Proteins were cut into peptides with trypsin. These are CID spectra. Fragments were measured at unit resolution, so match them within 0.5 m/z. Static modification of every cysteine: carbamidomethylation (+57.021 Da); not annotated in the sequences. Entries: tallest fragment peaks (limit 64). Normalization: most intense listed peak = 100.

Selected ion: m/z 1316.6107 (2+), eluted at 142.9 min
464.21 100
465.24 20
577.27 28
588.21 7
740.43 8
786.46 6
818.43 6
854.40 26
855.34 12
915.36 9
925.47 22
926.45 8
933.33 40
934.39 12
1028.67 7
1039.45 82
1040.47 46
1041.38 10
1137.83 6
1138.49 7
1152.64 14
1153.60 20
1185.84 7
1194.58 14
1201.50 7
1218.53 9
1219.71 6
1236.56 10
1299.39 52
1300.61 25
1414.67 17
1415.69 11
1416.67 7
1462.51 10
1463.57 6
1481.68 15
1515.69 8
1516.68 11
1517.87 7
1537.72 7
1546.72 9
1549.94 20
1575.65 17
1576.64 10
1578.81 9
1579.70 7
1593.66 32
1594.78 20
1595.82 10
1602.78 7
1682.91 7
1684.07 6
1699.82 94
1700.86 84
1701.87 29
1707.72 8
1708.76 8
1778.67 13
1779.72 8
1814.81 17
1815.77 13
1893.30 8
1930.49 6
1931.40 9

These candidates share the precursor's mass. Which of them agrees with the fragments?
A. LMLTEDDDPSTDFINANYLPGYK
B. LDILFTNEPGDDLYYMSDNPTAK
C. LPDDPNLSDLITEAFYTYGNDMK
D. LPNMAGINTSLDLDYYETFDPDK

Choice A (LMLTEDDDPSTDFINANYLPGYK). The number of matched b and y ions is 23 for A, 1 for B, 3 for C and 0 for D.

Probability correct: 0.99
Identified fragments: 464.21 [y(4)+], 577.27 [y(5)+], 740.43 [y(6)+], 854.40 [y(7)+], 925.47 [y(8)+], 1039.45 [y(9)+], 1152.64 [y(10)+], 1299.39 [y(11)+], 1414.67 [y(12)+], 1515.69 [y(13)+], 1602.78 [y(14)+], 1699.82 [y(15)+], 1814.81 [y(16)+], 1138.49 [y(20)++], 1194.58 [y(21)++], 588.21 [b(5)+], 818.43 [b(7)+], 933.33 [b(8)+], 1218.53 [b(11)+], 1593.66 [b(14)+], 1707.72 [b(15)+], 1778.67 [b(16)+], 1682.91 [y(15)-NH3+], 915.36 [b(8)-H2O+], 1201.50 [b(11)-NH3+], 1462.51 [b(13)-H2O+], 1575.65 [b(14)-H2O+], 465.24 [y(4)+ 13C], 855.34 [y(7)+ 13C], 926.45 [y(8)+ 13C], 934.39 [b(8)+ 13C], 1040.47 [y(9)+ 13C], 1219.71 [b(11)+ 13C], 1415.69 [y(12)+ 13C], 1576.64 [b(14)-H2O+ 13C], 1594.78 [b(14)+ 13C], 1684.07 [y(15)-NH3+ 13C], 1700.86 [y(15)+ 13C], 1708.76 [b(15)+ 13C], 1779.72 [b(16)+ 13C], 1815.77 [y(16)+ 13C]